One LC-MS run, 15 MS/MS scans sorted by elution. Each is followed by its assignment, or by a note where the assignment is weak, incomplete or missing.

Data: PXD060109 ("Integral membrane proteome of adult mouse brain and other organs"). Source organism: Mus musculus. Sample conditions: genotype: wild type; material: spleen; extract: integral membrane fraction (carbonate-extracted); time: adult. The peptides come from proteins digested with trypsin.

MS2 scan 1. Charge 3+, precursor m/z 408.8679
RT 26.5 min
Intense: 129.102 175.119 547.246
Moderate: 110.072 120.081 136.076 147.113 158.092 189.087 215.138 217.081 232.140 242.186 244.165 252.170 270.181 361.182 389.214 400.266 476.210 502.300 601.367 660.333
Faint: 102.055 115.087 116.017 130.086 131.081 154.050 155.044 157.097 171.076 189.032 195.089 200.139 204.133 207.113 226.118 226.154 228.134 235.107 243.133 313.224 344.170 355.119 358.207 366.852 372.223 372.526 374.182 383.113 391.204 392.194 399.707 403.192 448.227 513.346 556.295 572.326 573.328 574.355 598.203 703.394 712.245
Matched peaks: 147.113: y1 +K; 244.165: y2 +P; 400.266: y3 +R; 513.346: y4 +L; 189.032: b1 +(fo)-C(cam); 383.113: b3 +GH; 598.203: b5 +TN; 712.245: b6 +N; 129.102: y1-H2O; 130.086: y1-NH3; 226.154: y2-H2O; 355.119: a3; 403.192: precursor-NH3^3+; 110.072: H immonium
Assignment: (fo)-C(cam)GHTNNLRPK
Certainty: 35%
Also possible: anything else [65%]

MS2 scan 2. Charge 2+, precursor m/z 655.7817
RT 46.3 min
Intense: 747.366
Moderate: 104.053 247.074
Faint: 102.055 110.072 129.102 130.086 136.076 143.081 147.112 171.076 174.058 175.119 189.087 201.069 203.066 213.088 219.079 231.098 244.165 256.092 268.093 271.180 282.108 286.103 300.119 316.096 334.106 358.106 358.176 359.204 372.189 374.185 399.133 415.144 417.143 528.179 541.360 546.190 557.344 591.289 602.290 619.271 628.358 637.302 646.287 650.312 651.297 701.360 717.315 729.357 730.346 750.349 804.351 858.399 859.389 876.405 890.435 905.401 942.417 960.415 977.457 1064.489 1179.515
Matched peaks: 147.112: y1 +K; 650.312: y5; 747.366: y6 +P; 374.185: y6^2+; 876.405: y7 +E; 977.457: y8 +T; 1064.489: y9 +S; 1179.515: y10 +D; 247.074: b2 +MD; 334.106: b3 +S; 129.102: y1-H2O; 130.086: y1-NH3; 372.189: y3-H2O; 729.357: y6-H2O; 730.346: y6-NH3; 858.399: y7-H2O; 859.389: y7-NH3; 316.096: b3-H2O; 417.143: b4-H2O; 546.190: b5-H2O; 219.079: a2; 171.076: int. ST-H2O; 189.087: int. ST; 203.066: int. DS; 213.088: int. TE-H2O; 231.098: int. TE; 358.176: int. PPY; 102.055: E immonium; 104.053: M immonium; 136.076: Y immonium
Assignment: MDSTEPPYS(fo)QK
Certainty: 85%
Also possible: anything else [15%]

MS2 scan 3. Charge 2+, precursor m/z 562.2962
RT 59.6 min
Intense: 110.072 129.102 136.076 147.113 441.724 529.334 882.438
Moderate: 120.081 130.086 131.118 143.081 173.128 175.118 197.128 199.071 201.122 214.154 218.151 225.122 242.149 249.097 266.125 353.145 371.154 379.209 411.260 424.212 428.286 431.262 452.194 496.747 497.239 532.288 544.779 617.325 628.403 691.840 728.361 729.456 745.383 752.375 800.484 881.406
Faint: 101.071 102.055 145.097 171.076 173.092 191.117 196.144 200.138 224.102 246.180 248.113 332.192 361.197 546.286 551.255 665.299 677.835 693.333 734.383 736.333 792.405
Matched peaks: 147.113: y1 +K; 218.151: y2 +A; 332.192: y3 +N; 431.262: y4 +V; 546.286: y5 +D; 617.325: y6 +A; 745.383: y7 +Q; 882.438: y8 +H; 441.724: y8^2+; 242.149: b2 +LQ; 379.209: b3 +H; 693.333: b6 +QAD; 792.405: b7 +V; 129.102: y1-H2O; 130.086: y1-NH3; 200.138: y2-H2O; 201.122: y2-NH3; 728.361: y7-NH3; 496.747: y9-H2O^2+; 497.239: y9-NH3^2+; 225.122: b2-NH3; 361.197: b3-H2O; 214.154: a2; 266.125: int. QH; 101.071: Q immonium; 110.072: H immonium
Assignment: LQHQADVNAK
Certainty: 99%

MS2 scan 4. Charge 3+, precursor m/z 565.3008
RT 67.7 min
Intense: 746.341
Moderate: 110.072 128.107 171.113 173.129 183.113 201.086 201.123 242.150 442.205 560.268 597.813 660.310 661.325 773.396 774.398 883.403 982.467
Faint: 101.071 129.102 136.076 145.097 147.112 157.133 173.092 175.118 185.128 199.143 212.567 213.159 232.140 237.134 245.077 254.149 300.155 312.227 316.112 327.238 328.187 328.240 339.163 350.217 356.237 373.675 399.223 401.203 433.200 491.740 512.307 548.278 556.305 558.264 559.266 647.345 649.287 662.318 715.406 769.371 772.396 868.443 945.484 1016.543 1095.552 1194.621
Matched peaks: 175.118: y1 +R; 649.287: y7; 746.341: y8 +P; 373.675: y8^2+; 883.403: y9 +H; 442.205: y9^2+; 982.467: y10 +V; 491.740: y10^2+; 1095.552: y11 +L; 548.278: y11^2+; 1194.621: y12 +V; 597.813: y12^2+; 647.345: y13^2+ +V; 201.123: b2 +VT; 401.203: b4 +AE; 433.200: y9-H2O^2+; 183.113: b2-H2O; 254.149: b3-H2O; 173.129: a2; 145.097: int. TA-CO; 173.092: int. TA; 199.143: int. VV; 201.086: int. AE; 213.159: int. VL; 237.134: int. VH; 300.155: int. AEV; 312.227: int. VVL; 328.187: int. EVV; 350.217: int. LVH; 399.223: int. AEVV; 110.072: H immonium
Assignment: VTAEVVLVHPGGGS(fo)TSR
Certainty: 35%
Also possible: VTAEVVLVHPGGGSTS(fo)R [35%]; VTAEVVLVHPGGGST(fo)SR [20%]; anything else [10%]
The peaks do not settle the modification site.

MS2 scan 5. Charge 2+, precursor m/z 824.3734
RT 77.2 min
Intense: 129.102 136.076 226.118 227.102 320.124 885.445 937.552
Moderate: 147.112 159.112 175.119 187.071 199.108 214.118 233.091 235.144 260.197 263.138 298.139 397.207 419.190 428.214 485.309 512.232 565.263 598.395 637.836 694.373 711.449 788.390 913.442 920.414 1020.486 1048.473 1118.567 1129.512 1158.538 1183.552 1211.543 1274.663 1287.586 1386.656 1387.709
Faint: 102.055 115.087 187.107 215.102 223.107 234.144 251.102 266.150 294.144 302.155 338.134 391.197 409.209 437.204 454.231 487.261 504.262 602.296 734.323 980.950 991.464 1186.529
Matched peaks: 147.112: y1 +K; 260.197: y2 +L; 504.262: y4 +ED; 734.323: y6 +S(fo)D; 920.414: y8 +SV; 991.464: y9 +A; 1048.473: y10 +G; 1211.543: y11 +Y; 251.102: b2 +YS; 338.134: b3 +S; 437.204: b4 +V; 129.102: y1-H2O; 233.091: b2-H2O; 320.124: b3-H2O; 419.190: b4-H2O; 223.107: a2; 409.209: a4; 391.197: int. VYGA; 102.055: E immonium; 136.076: Y immonium
Assignment: YSSVYGASVS(fo)DEDLK
Certainty: 85%
Also possible: anything else [15%]

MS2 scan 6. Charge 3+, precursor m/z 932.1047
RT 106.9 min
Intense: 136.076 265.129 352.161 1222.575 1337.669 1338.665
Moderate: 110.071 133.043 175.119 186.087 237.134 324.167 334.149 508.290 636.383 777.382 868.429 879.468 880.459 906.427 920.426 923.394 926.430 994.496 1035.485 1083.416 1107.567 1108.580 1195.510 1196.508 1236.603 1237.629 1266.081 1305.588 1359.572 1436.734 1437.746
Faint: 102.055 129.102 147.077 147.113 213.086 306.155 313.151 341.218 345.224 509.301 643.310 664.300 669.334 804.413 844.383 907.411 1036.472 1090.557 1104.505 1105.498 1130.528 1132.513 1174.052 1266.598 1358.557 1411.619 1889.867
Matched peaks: 175.119: y1 +R; 345.224: y3 +AV; 508.290: y4 +Y; 636.383: y5 +K; 879.468: y7 +QD; 994.496: y8 +D; 1107.567: y9 +I; 1236.603: y10 +E; 1337.669: y11 +T; 669.334: y11^2+; 1436.734: y12 +V; 265.129: b2 +(fo)-VH; 352.161: b3 +S; 664.300: b7; 777.382: b8 +L; 906.427: b9 +E; 1035.485: b10 +E; 1195.510: b11 +C(cam); 1358.557: b12 +Y; 844.383: b15^2+ +VTE; 1090.557: y9-NH3; 334.149: b3-H2O; 237.134: a2; 324.167: a3; 926.430: precursor-NH3^3+; 313.151: int. PSGA; 102.055: E immonium; 110.071: H immonium; 133.043: C(cam) immonium; 136.076: Y immonium; 1108.580: y9 13C; 1338.665: y11 13C; 1359.572: b12 13C; 1437.746: y12 13C
Assignment: (fo)-VHSPSGALEEC(cam)YVTEIDQDKYAVR
Certainty: 70%
Also possible: VHSPS(fo)GALEEC(cam)YVTEIDQDKYAVR [5%]; anything else [25%]
The peaks do not settle the modification site.

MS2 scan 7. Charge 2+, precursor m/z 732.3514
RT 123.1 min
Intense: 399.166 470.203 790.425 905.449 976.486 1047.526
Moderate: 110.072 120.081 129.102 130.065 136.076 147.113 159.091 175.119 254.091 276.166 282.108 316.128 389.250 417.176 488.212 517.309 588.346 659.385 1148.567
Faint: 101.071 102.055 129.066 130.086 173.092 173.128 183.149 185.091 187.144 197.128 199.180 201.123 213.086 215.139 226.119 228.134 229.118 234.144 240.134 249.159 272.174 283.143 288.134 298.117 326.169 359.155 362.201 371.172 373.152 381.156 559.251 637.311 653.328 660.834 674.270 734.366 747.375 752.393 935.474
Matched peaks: 175.119: y1 +R; 276.166: y2 +T; 389.250: y3 +I; 517.309: y4 +Q; 588.346: y5 +A; 659.385: y6 +A; 790.425: y7 +M; 905.449: y8 +D; 976.486: y9 +A; 1047.526: y10 +A; 1148.567: y11 +T; 316.128: b2 +(fo)-TW; 417.176: b3 +T; 488.212: b4 +A; 559.251: b5 +A; 298.117: b2-H2O; 399.166: b3-H2O; 470.203: b4-H2O; 102.055: a1; 288.134: a2; 173.092: int. TA; 187.144: int. IT-CO; 197.128: int. IT-H2O; 215.139: int. IT; 359.155: int. TAAD; 101.071: Q immonium; 159.091: W immonium
Assignment: (fo)-TWTAADMAAQITR
Certainty: 90%

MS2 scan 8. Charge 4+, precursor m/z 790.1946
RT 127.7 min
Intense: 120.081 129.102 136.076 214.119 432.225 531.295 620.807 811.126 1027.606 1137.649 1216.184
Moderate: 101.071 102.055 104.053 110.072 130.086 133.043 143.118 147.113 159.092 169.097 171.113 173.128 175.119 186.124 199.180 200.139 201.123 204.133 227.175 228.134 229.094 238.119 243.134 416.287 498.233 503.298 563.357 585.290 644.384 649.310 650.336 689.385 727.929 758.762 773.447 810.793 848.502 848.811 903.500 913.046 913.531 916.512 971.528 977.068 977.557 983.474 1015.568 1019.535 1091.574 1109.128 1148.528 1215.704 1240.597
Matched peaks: 147.113: y1 +K; 204.133: y2 +G; 689.385: y7; 903.500: y9 +TL; 727.929: y14^2+; 913.046: y17^2+ +TLR; 977.068: y18^2+ +Q; 1027.606: y19^2+ +T; 1109.128: y20^2+ +Y; 1137.649: y21^2+ +G; 758.762: y21^3+; 1215.704: y23^2+ +GV; 810.793: y23^3+; 848.502: y24^3+ +I; 214.119: b2 +VN; 129.102: y1-H2O; 130.086: y1-NH3; 186.124: a2; 101.071: Q immonium; 136.076: Y immonium; 811.126: y23^3+ 13C
Assignment: VNNSSLIGVGYTQTLRPGVK(cam)LTLSALVDGK
Certainty: 35%
Also possible: anything else [65%]

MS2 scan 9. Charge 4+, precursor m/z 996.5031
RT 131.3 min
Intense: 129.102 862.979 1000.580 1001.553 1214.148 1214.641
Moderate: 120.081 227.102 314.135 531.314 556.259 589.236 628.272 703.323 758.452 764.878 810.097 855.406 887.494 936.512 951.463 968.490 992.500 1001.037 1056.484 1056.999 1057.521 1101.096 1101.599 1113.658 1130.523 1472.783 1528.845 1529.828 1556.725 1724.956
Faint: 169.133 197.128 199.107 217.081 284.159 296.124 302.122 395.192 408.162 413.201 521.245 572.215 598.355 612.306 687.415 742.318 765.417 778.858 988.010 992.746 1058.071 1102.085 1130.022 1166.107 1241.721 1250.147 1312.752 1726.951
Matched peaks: 531.314: y5; 687.415: y6 +R; 758.452: y7 +A; 887.494: y8 +E; 1000.580: y9 +L; 1113.658: y10 +I; 1241.721: y11 +Q; 1312.752: y12 +A; 1528.845: y14 +SE; 1724.956: y16 +PV; 862.979: y16^2+; 936.512: y17^2+ +F; 1001.037: y18^2+ +E; 1101.096: y20^2+ +SI; 1214.148: y22^2+ +PE; 628.272: b5; 742.318: b6 +N; 855.406: b7 +L; 968.490: b8 +L; 1556.725: b13; 778.858: b13^2+; 1056.484: b18^2+; 1130.022: b19^2+ +F; 129.102: y1-H2O; 951.463: b8-NH3; 169.133: int. PV-CO; 197.128: int. PV; 199.107: int. PE-CO; 217.081: int. ES; 227.102: int. PE; 284.159: int. PVS; 296.124: int. PES-H2O; 314.135: int. PES; 413.201: int. PVSE; 556.259: int. PESIE; 120.081: F immonium; 1101.599: y20^2+ 13C; 1130.523: b19^2+ 13C; 1214.641: y22^2+ 13C
Assignment: C(cam)N(-nh3)LKENLLKDNC(cam)APESIEFPVSEAQILEARPLSSK
Certainty: 55%
Also possible: C(cam)NLKEN(-nh3)LLKDNC(cam)APESIEFPVSEAQILEARPLSSK [15%]; anything else [30%]
The peaks do not settle the modification site.

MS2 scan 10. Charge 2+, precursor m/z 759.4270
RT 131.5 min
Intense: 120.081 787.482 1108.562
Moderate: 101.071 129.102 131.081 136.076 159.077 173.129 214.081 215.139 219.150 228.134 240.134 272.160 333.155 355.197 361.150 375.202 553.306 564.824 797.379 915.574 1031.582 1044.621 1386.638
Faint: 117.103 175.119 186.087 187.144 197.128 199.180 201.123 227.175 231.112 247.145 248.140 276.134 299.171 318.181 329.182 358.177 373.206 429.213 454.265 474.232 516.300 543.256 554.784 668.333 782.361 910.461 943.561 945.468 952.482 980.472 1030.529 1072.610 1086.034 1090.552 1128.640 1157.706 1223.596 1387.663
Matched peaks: 175.119: y1 +R; 787.482: y7; 915.574: y8 +K; 1044.621: y9 +E; 1157.706: y10 +L; 214.081: b2 +(fo)-AN; 361.150: b3 +F; 474.232: b4 +L; 910.461: b8-NH3; 186.087: a2; 333.155: a3; 318.181: int. LGF; 355.197: int. EKP; 375.202: int. NFL; 454.265: int. EKPV; 120.081: F immonium
Assignment: (fo)-ANFLEKPVLGFVR
Certainty: 80%
Also possible: anything else [20%]

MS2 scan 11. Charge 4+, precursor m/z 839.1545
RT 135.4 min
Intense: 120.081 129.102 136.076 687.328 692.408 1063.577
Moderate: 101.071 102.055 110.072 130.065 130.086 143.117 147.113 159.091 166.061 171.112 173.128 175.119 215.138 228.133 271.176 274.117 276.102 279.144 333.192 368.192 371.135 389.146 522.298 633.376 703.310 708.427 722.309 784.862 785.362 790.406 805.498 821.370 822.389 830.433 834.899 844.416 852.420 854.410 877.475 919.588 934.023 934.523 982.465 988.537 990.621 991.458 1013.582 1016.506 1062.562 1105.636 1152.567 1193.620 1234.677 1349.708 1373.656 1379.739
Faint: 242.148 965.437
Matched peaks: 147.113: y1 +K; 333.192: y2 +W; 852.420: y7; 1373.656: y12; 687.328: y12^2+; 166.061: b1 +(fo)-H; 279.144: b2 +L; 722.309: b6; 821.370: b7 +V; 1062.562: b9 +KI; 784.862: b13^2+; 129.102: y1-H2O; 130.086: y1-NH3; 982.465: b17-NH3^2+; 834.899: precursor-NH3^4+; 102.055: E immonium; 110.072: H immonium; 120.081: F immonium; 159.091: W immonium; 785.362: b13^2+ 13C
Assignment: (fo)-HLNDDVVKIDFEDVIAEPEGTHSFDGIWK
Certainty: 35%
Also possible: anything else [65%]

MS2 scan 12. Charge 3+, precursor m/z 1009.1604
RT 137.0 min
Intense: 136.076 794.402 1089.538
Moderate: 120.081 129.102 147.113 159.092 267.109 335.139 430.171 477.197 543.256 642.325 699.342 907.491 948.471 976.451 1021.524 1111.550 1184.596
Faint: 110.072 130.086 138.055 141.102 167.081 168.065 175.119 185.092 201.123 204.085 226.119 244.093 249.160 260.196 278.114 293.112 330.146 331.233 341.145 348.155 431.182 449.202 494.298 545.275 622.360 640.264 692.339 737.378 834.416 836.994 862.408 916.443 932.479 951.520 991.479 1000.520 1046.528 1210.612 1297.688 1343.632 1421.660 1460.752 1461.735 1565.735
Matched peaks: 147.113: y1 +K; 260.196: y2 +L; 331.233: y3 +A; 494.298: y4 +Y; 622.360: y5 +Q; 737.378: y6 +D; 794.402: y7 +G; 907.491: y8 +L; 1021.524: y9 +N; 1184.596: y10 +Y; 1297.688: y11 +L; 1460.752: y12 +Y; 267.109: b2 +(fo)-TH; 430.171: b3 +Y; 543.256: b4 +I; 642.325: b5 +V; 699.342: b6 +G; 862.408: b7 +Y; 976.451: b8 +N; 1089.538: b9 +L; 545.275: b9^2+; 1565.735: b13; 129.102: y1-H2O; 130.086: y1-NH3; 834.416: a7; 167.081: int. PS-H2O; 185.092: int. PS; 244.093: int. DQ; 278.114: int. YN; 293.112: int. YE; 330.146: int. PSY-H2O; 348.155: int. PSY; 477.197: int. PSYE; 640.264: int. PSYEY; 110.072: H immonium; 136.076: Y immonium
Assignment: (fo)-THYIVGYNLPSYEYLYNLGDQYALK
Certainty: 80%
Also possible: T(fo)HYIVGYNLPSYEYLYNLGDQYALK [10%]
The peaks do not settle the modification site.

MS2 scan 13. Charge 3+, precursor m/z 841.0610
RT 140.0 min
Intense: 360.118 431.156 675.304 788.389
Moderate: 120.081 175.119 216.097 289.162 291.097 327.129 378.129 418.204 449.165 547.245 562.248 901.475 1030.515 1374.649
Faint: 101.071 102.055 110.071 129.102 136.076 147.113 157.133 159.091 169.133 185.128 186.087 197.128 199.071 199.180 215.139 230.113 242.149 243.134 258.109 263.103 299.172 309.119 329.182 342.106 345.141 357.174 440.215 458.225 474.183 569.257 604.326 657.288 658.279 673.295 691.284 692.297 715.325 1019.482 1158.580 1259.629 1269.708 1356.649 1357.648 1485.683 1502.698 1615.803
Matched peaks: 175.119: y1 +R; 289.162: y2 +N; 418.204: y3 +E; 547.245: y4 +E; 675.304: y5 +Q; 788.389: y6 +L; 901.475: y7 +L; 1030.515: y8 +E; 1158.580: y9 +Q; 1259.629: y10 +T; 1374.649: y11 +D; 1502.698: y12 +Q; 1615.803: y13 +L; 291.097: b2 +(fo)-DF; 378.129: b3 +S; 449.165: b4 +A; 562.248: b5 +L; 657.288: y5-H2O; 658.279: y5-NH3; 1356.649: y11-H2O; 1485.683: y12-NH3; 360.118: b3-H2O; 431.156: b4-H2O; 263.103: a2; 157.133: int. AL-CO; 185.128: int. AL; 215.139: int. LE-CO; 216.097: int. SQ; 230.113: int. TQ; 242.149: int. QL; 243.134: int. LE; 258.109: int. QE; 327.129: int. ESQ-H2O; 329.182: int. SQL; 345.141: int. ESQ; 357.174: int. LQD; 458.225: int. LESQ; 474.183: int. DTQE; 101.071: Q immonium; 102.055: E immonium; 120.081: F immonium; 1357.648: y11-H2O 13C
Assignment: (fo)-DFSALESQLQDTQELLQEENR
Certainty: 85%
Also possible: anything else [15%]

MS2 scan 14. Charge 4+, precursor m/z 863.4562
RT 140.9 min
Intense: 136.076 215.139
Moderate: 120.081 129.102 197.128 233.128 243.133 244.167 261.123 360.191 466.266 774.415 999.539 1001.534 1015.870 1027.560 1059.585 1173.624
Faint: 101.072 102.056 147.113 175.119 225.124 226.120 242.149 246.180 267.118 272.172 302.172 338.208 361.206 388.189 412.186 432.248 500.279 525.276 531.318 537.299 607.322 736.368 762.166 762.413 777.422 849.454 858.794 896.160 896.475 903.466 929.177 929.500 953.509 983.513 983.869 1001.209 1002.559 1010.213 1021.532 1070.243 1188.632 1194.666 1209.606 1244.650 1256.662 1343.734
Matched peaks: 246.180: y2 +KV; 361.206: y3 +D; 531.318: y5 +GL; 1021.532: y9; 1209.606: y11 +ST; 1343.734: y24^2+; 896.160: y24^3+; 929.177: y25^3+ +V; 983.513: y26^3+ +Y; 1015.870: y27^3+ +P; 762.166: y27^4+; 1070.243: y28^3+ +Y; 243.133: b2 +EI; 225.124: b2-H2O; 388.189: b3-H2O; 849.454: b14-H2O^2+; 1027.560: b17-H2O^2+; 102.056: a1; 215.139: a2; 233.128: int. YP-CO; 242.149: int. IQ; 261.123: int. YP; 302.172: int. IST; 360.191: int. PYV; 101.072: Q immonium; 136.076: Y immonium; 762.413: y27^4+ 13C
Assignment: EIYPYVIQELRPTLNELGISTPEELGLDKV and a sodium ion in place of a proton (+21.982 Da), position not fixed by the fragments
Certainty: 40%
Also possible: anything else [60%]

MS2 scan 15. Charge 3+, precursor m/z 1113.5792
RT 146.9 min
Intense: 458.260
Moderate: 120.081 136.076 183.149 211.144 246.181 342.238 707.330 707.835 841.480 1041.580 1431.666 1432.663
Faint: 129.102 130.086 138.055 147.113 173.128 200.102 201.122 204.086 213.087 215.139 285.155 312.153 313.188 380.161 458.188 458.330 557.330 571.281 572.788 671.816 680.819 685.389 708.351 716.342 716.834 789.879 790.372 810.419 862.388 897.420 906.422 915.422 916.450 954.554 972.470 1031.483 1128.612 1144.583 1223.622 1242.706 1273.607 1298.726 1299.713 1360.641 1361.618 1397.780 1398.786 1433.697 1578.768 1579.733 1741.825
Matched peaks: 147.113: y1 +K; 246.181: y2 +V; 458.260: y4 +PD; 557.330: y5 +V; 685.389: y6 +Q; 841.480: y8 +GV; 954.554: y9 +L; 1041.580: y10 +S; 1128.612: y11 +S; 1298.726: y13 +GL; 1397.780: y14 +V; 571.281: b5; 916.450: b8 +PFT; 1031.483: b9 +D; 1144.583: b10 +L; 572.788: b10^2+; 1273.607: b11 +E; 1360.641: b12 +S; 680.819: b12^2+; 1431.666: b13 +A; 716.342: b13^2+; 1578.768: b14 +F; 789.879: b14^2+; 1741.825: b15 +Y; 129.102: y1-H2O; 130.086: y1-NH3; 671.816: b12-H2O^2+; 707.330: b13-H2O^2+; 707.835: b13-NH3^2+; 862.388: b15-H2O^2+; 906.422: b16-NH3^2+; 173.128: int. SL-CO; 201.122: int. SL; 213.087: int. PD; 285.155: int. GVQ; 312.153: int. VPD; 120.081: F immonium; 136.076: Y immonium; 1398.786: y14 13C; 1432.663: b13 13C
Assignment: (fo)-ASLDRPFTDLESAFYSIVGLSSLGVQVPDVK
Certainty: 45%
Also possible: AS(fo)LDRPFTDLESAFYSIVGLSSLGVQVPDVK [30%]; anything else [25%]
The peaks do not settle the modification site.